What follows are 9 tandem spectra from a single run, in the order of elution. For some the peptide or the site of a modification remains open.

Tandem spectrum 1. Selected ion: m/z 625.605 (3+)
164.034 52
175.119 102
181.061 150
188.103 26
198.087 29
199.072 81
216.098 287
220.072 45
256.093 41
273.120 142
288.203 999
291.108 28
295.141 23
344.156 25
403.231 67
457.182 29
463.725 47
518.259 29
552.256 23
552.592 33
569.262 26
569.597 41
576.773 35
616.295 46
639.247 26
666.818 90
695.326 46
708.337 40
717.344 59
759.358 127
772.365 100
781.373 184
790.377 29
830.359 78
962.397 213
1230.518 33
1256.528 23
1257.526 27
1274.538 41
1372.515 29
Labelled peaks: 175.119 y1, 188.103 a2, 198.087 b2-H2O, 199.072 b2-NH3, 216.098 b2, 256.093 b3-NH3, 273.120 b3, 288.203 y2, 344.156 b4, 403.231 y3, 463.725 y7 2+, 518.259 y4, 576.773 y9 2+, 616.295 y10-H2O 2+, 666.818 y11-H3PO4 2+, 717.344 y12-H3PO4 2+, 772.365 y6-NH3, 781.373 y14-H3PO4 2+, 830.359 y14 2+
Ranking:
1. SQGATT[Phospho]PPEHRDDDIR, probability 98%
Formula: C72H116N25O32P
Theoretical neutral mass: 1873.7956 Da

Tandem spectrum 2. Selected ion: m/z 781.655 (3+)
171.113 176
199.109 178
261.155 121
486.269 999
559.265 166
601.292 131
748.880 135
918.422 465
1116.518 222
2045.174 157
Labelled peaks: 171.113 b2, 199.109 internal-PT, 261.155 y2, 486.269 y4, 601.292 y5, 918.422 y8, 1116.518 y10
Ranking:
1. VATTAEDS[Phospho]DGEAPTSTEDPQNK, probability 40%
2. VAT[Phospho]TAEDSDGEAPTSTEDPQNK, probability 25%
3. VATT[Phospho]AEDSDGEAPTSTEDPQNK, probability 25%
These differ only in where the modification sits.

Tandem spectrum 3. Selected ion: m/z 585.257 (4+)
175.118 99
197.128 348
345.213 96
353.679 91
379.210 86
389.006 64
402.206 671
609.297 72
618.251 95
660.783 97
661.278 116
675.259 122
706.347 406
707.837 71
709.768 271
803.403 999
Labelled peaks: 175.118 y1, 197.128 internal-VP, 353.679 y6 2+, 379.210 y3, 402.206 y7 2+, 609.297 y5, 675.259 b11 2+, 706.347 y6, 709.768 b12-H2O 2+, 803.403 y7
Ranking:
1. KRTHDEADDS[Phospho]NSVPPTEFGR, probability 45%
2. KRT[Phospho]HDEADDSNSVPPTEFGR, probability 40%
3. KRTHDEADDSNS[Phospho]VPPTEFGR, probability 5%
These differ only in where the modification sits.

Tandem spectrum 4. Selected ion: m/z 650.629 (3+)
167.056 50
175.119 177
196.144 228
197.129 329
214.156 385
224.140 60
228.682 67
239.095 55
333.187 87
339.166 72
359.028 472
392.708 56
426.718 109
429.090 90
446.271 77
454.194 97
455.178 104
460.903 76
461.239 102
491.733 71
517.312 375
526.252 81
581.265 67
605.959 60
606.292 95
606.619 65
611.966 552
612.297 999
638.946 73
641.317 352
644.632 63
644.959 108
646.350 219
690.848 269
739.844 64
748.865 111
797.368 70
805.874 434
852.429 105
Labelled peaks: 175.119 y1, 214.156 a2, 224.140 b2-H2O, 333.187 y3, 339.166 b3-H2O, 392.708 b7 2+, 426.718 y8-H3PO4 2+, 446.271 y4, 454.194 b4-H2O, 455.178 b4-NH3, 491.733 b9-H2O 2+, 517.312 y5, 641.317 y12-H3PO4 2+, 644.632 p-H2O 3+, 644.959 p-NH3 3+, 646.350 y6, 690.848 y13-H3PO4 2+, 739.844 y13 2+, 797.368 y14 2+, 805.874 y15-H3PO4 2+, 852.429 y8-H3PO4
Ranking:
1. QLDDVGRTDS[Phospho]HEALSAR, probability 85%
2. QLDDVGRT[Phospho]DSHEALSAR, probability 10%
These differ only in where the modification sits.
Formula: C75H125N26O33P
Theoretical neutral mass: 1948.8640 Da

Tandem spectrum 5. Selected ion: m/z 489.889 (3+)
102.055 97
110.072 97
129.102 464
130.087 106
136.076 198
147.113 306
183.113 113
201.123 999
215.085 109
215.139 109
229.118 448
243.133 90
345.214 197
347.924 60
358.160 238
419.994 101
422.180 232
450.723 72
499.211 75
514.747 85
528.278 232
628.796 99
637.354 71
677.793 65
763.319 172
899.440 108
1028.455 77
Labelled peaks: 102.055 E immonium, 110.072 H immonium, 129.102 y1-H2O, 130.087 y1-NH3, 136.076 Y immonium, 147.113 y1, 201.123 a2, 215.139 internal-LE-CO, 229.118 b2, 243.133 internal-LE, 345.214 y3, 358.160 internal-DLE, 499.211 y8 2+, 514.747 y9-H3PO4 2+, 528.278 y5-H3PO4, 628.796 y11-H3PO4 2+, 677.793 y11 2+, 763.319 y6, 899.440 y8-H3PO4
Ranking:
1. IDLEAYHNS[Phospho]PTK, probability 99%
Formula: C61H95N16O24P
Theoretical neutral mass: 1466.6443 Da

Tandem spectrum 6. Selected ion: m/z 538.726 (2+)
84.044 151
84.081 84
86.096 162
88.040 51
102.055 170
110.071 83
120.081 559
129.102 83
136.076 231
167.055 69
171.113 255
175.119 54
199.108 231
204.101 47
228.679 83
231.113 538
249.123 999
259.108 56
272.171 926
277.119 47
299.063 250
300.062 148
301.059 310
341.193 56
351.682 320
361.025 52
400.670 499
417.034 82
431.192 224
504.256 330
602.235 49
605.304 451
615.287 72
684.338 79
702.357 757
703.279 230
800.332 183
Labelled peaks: 84.044 E-H2O immonium, 102.055 a1, 120.081 F immonium, 136.076 Y immonium, 171.113 internal-PT-CO, 175.119 y1, 199.108 internal-PT, 249.123 a2, 259.108 b2-H2O, 272.171 y2, 277.119 b2, 341.193 y3-H3PO4, 351.682 y6-H3PO4 2+, 400.670 y6 2+, 504.256 y4-H3PO4, 602.235 y4, 605.304 y5-H3PO4, 702.357 y6-H3PO4, 703.279 y5, 800.332 y6
Ranking:
1. EFPTYS[Phospho]PR, probability 99%
Formula: C46H66N11O17P
Theoretical neutral mass: 1075.4376 Da

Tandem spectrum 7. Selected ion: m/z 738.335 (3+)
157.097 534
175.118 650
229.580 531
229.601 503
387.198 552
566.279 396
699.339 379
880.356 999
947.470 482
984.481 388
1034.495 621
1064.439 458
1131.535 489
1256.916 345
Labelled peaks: 175.118 y1, 387.198 y3, 566.279 y11 2+, 699.339 b7-H3PO4, 880.356 b8-H2O, 947.470 y9, 984.481 b10-H3PO4, 1034.495 y10, 1064.439 b10-H2O, 1131.535 y11
Ranking:
1. SARSS[Phospho]LDTPSPSGGSLM[Oxidation]VPDR, probability 35%
2. SARS[Phospho]SLDTPSPSGGSLM[Oxidation]VPDR, probability 30%
3. S[Phospho]ARSSLDTPSPSGGSLM[Oxidation]VPDR, probability 25%
These differ only in where the modification sits.

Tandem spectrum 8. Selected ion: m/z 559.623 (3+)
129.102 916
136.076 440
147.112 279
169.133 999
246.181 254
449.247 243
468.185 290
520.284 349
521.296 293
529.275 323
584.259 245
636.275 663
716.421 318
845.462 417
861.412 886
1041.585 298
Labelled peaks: 129.102 y1-H2O, 147.112 y1, 246.181 y2, 468.185 b4, 521.296 y9 2+, 584.259 internal-PVEEE, 636.275 b6, 716.421 y6, 845.462 y7, 1041.585 y9
Ranking:
1. KAST[Phospho]PAPVEEEIVVK, probability 55%
2. KAS[Phospho]TPAPVEEEIVVK, probability 35%
These differ only in where the modification sits.

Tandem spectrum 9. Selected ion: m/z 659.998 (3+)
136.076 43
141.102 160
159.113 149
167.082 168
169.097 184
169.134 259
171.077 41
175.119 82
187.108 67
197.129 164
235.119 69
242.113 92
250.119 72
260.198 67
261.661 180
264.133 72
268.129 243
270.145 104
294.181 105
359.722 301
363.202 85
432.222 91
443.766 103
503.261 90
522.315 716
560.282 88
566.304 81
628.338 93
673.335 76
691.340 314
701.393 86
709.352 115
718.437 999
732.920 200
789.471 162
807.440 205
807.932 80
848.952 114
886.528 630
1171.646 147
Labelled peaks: 141.102 internal-PA-CO, 169.097 internal-PA, 169.134 internal-PV-CO, 175.119 y1, 197.129 internal-PV, 235.119 internal-PH, 242.113 b3-H2O, 261.661 y4 2+, 270.145 internal-TPA, 294.181 internal-PPV, 359.722 y6 2+, 443.766 y8 2+, 522.315 y4, 709.352 b8-H3PO4, 718.437 y6, 732.920 y14 2+, 789.471 y7, 886.528 y8
Ranking:
1. ASTSS[Phospho]PPVPSTPAPVPHIR, probability 50%
2. AS[Phospho]TSSPPVPSTPAPVPHIR, probability 15%
3. ASTS[Phospho]SPPVPSTPAPVPHIR, probability 10%
4. AST[Phospho]SSPPVPSTPAPVPHIR, probability 10%
These differ only in where the modification sits.

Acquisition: The biological material was derived from Caenorhabditis elegans. Sample conditions: material: whole animals, neuronal proteins labelled by TurboID; genotype: pan-neuronal pkc-1(A160E) gain of function; pan-neuronal TurboID; time: young adult; extract: streptavidin-enriched proteins, phosphopeptides. Protein cleavage by trypsin. MS/MS on Q Exactive HF, fragmentation by HCD.